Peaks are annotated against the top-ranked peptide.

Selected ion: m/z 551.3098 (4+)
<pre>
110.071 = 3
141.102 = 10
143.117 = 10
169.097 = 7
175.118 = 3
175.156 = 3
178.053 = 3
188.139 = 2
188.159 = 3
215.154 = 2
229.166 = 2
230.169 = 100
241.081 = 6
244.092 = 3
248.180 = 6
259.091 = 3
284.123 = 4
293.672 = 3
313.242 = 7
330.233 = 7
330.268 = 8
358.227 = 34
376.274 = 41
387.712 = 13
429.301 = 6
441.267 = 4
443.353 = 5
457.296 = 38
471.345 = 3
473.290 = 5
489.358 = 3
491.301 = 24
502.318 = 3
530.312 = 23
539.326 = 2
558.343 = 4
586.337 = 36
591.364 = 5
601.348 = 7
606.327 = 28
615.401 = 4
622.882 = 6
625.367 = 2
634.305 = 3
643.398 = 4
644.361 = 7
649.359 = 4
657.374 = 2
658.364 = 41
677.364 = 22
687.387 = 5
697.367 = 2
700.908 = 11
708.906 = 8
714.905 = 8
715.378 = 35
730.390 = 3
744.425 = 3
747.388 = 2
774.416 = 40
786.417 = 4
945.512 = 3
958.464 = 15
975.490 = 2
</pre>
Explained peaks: 230.169 tag ion | 376.274 y1 | 658.364 b8++ | 774.416 y5 | 457.296 b2 | 586.337 b3 | 715.378 b4 | 358.227 b1 | 606.327 y3 | 491.301 y2 | 530.312 internal-GDK(+229.16) | 677.364 y4 | 958.464 b7 | 387.712 y5++ | 141.102 internal-PA-CO | 714.905 b9++ | 708.906 y9++ | 330.233 a1 | 169.097 internal-PA | 601.348 internal-AGDK(+229.16) | 622.882 y7++ | 241.081 internal-EE-H2O | 429.301 a2 | 473.290 y2-H2O | 687.387 a4 | 443.353 internal-K(+229.16)L-CO | 643.398 internal-GDK(+229.16)L | 649.359 b8-H2O++ | 284.123 internal-PAD | 786.417 b5 | 558.343 a3 | 471.345 internal-K(+229.16)L | 744.425 y10++ | 244.092 internal-AGD | 259.091 internal-EE | 697.367 b4-H2O
Putative IDs:
- (+229.16)-QVEEAGDK(+229.16)LPADDK(+229.16) [99%]
Theoretical neutral mass: 2201.2148 Da
Error: -2.1 ppm
Cleavages seen: 12 of 13

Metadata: Proteins were proteolysed with trypsin.